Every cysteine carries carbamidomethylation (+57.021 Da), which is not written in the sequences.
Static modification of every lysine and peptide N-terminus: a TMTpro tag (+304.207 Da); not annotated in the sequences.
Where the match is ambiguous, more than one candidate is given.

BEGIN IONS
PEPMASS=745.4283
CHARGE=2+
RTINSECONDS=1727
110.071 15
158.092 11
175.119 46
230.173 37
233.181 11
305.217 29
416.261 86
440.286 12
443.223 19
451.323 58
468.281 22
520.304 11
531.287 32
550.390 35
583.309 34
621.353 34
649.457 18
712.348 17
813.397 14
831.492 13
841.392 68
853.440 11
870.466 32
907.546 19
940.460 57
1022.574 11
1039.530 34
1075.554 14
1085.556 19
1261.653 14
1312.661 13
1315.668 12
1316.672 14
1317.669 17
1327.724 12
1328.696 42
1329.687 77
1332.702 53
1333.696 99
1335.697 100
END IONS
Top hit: YDEEVVK (0.90)
Modifications: only the fixed ones; Elemental formula: C55[13C]14H110N10[15N]4O21; Monoisotopic mass: 1488.8321 Da; Precursor error: +6.7 ppm; Matched intensity: 34%; Bonds covered: 6 of 6; Order not shown by the fragments: none
Fragment ions: whole tag (305.22), a(1) (440.29), y(1) (451.32), b(1) (468.28), y(2) (550.39), b(2) (583.31), y(3) (649.46), b(3) (712.35), a(4) (813.40), b(4) (841.39), y(5) (907.55), b(5) (940.46), y(6) (1022.57), b(6) (1039.53)

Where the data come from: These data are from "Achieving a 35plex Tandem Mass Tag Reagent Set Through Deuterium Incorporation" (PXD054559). This one is from Homo sapiens. Recorded for this sample: material: cells. The digesting enzyme was trypsin. These are HCD spectra.